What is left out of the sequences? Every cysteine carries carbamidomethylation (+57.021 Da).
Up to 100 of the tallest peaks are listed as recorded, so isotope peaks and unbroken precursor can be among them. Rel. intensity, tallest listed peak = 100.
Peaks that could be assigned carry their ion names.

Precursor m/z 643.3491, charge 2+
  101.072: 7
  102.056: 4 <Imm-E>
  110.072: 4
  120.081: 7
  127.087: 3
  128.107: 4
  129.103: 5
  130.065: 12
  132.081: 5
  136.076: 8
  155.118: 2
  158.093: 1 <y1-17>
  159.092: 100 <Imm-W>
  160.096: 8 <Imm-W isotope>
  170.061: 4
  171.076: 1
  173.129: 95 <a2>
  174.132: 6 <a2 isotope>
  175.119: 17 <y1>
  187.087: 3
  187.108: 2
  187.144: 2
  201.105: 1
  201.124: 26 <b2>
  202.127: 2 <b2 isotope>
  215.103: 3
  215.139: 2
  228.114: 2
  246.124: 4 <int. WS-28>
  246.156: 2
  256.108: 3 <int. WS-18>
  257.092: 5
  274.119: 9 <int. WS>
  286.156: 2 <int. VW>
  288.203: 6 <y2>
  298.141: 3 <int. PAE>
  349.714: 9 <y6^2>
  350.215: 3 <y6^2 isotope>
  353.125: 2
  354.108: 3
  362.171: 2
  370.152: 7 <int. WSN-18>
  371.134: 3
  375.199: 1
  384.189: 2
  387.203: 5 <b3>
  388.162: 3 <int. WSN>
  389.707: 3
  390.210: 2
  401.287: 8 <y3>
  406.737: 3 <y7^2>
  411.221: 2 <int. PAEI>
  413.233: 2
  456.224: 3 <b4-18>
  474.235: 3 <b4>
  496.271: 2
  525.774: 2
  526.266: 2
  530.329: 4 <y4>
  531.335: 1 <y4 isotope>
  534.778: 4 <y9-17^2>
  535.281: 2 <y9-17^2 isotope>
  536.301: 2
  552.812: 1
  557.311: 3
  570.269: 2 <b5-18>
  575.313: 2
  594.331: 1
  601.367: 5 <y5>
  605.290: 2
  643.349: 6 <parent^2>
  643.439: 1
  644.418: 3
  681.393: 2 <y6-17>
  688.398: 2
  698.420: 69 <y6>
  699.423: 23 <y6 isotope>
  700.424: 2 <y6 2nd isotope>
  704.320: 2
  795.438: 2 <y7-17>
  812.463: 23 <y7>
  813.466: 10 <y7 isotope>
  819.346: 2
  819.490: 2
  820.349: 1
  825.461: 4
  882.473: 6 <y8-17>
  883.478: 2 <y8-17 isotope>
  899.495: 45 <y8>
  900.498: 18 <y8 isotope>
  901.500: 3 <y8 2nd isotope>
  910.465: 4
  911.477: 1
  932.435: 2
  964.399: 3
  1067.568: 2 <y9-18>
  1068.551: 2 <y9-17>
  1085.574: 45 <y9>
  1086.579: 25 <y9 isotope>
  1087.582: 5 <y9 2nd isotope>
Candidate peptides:
- TVWSNPAEIIR	almost certain, 99%
Precursor mass error: +0.8 ppm | Matched intensity: 81% | Bond coverage: 9 of 10 | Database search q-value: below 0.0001 | Neutral mass: 1284.684 Da | Order not fixed by the main ion series: T1-V2

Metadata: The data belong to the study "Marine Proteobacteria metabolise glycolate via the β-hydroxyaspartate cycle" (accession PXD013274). Source species: Paracoccus denitrificans PD1222. The sample: strain: PD1222; material: cells; time: mid-exponential phase; extract: SDS lysate, tryptic peptides (SP3). Cleaved with trypsin. Mass spectrometer used: Q Exactive.